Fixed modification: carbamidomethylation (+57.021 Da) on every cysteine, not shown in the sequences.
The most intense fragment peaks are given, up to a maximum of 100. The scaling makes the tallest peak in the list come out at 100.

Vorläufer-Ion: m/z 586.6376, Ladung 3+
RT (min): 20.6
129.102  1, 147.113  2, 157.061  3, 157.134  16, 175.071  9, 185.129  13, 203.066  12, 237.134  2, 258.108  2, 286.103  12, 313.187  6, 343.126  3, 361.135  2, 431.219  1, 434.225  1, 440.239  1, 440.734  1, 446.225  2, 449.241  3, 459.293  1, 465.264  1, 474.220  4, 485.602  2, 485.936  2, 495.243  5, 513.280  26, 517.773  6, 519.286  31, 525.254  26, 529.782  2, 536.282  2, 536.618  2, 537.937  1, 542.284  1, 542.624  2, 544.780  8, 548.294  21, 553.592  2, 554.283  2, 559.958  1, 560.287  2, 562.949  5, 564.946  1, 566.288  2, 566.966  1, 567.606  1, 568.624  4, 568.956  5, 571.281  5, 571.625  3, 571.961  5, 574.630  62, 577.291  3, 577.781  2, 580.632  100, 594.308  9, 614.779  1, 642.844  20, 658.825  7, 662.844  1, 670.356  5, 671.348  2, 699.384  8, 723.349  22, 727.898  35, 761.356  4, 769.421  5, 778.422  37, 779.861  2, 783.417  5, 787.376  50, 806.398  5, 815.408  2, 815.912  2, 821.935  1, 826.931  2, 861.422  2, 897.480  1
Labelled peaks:
| m/z | ion |
|---|---|
| 129.102 | y1-H2O |
| 147.113 | y1 |
| 175.071 | a2 |
| 203.066 | b2 |
| 237.134 | internal-VH |
| 286.103 | b3-H2O |
| 343.126 | b4-H2O |
| 361.135 | b4 |
| 431.219 | b8++ |
| 434.225 | y4 |
| 440.239 | y8-H2O++ |
| 440.734 | y8-NH3++ |
| 446.225 | a5 |
| 449.241 | y8++ |
| 474.220 | b5 |
| 485.602 | y13+++ |
| 485.936 | y13+++ isotope |
| 495.243 | b9++ |
| 517.773 | y9++ |
| 519.286 | y14+++ |
| 544.780 | b10++ |
| 548.294 | y15+++ |
| 571.281 | y5 |
| 577.291 | y10-H2O++ |
| 580.632 | p-H2O+++ |
| 594.308 | b11++ |
| 642.844 | y11++ |
| 662.844 | b12++ |
| 670.356 | y6 |
| 699.384 | y12++ |
| 727.898 | y13++ |
| 769.421 | y7 |
| 778.422 | y14++ |
| 806.398 | b15++ |
| 821.935 | y15++ |
| 861.422 | b8 |
| 897.480 | y8 |
Assignment: DSTGLLHHQVVHTGEK [99%]
Formula: C75H120N24O25
Calculated monoisotopic mass: 1756.8856 Da
Intensity explained: 55%
Stretches of unproven order: L6-H7, T13-E15

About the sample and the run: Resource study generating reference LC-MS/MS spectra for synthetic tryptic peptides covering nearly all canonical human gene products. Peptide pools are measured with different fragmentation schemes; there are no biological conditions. Experimental condition: run type: standard. Peptides were fragmented with HCD. Origin: chemical peptide synthesis.